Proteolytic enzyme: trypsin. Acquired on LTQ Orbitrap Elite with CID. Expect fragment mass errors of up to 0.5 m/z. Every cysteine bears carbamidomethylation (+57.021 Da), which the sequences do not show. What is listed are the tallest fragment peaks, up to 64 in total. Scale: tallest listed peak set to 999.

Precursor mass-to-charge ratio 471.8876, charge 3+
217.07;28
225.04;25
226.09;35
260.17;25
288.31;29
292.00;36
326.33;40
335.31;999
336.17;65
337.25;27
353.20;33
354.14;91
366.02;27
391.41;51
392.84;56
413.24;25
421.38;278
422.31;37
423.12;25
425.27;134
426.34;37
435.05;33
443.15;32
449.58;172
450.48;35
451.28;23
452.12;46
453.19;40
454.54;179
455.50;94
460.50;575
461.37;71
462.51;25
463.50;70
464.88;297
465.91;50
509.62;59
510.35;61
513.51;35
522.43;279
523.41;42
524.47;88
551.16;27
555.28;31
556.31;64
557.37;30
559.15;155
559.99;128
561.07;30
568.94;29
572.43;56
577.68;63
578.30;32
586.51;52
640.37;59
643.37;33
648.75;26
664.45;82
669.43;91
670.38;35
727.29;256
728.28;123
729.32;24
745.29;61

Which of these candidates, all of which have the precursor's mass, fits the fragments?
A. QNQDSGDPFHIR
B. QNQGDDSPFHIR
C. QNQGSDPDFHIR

Candidate A: QNQDSGDPFHIR. Matched fragment ions of the b and y series: 12 for A, 9 for B and 9 for C.

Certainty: 0.99
Marked peaks: y5²⁺ 335.31, y8²⁺ 464.88, y9²⁺ 522.43, y7²⁺ 421.38, b7-H2O 727.29, y3 425.27, b7-H2O M+1 728.28, b3-NH3 354.14, y5 669.43, b7 745.29, y4 572.43, y3 M+1 426.34, y5 M+1 670.38, y2 288.31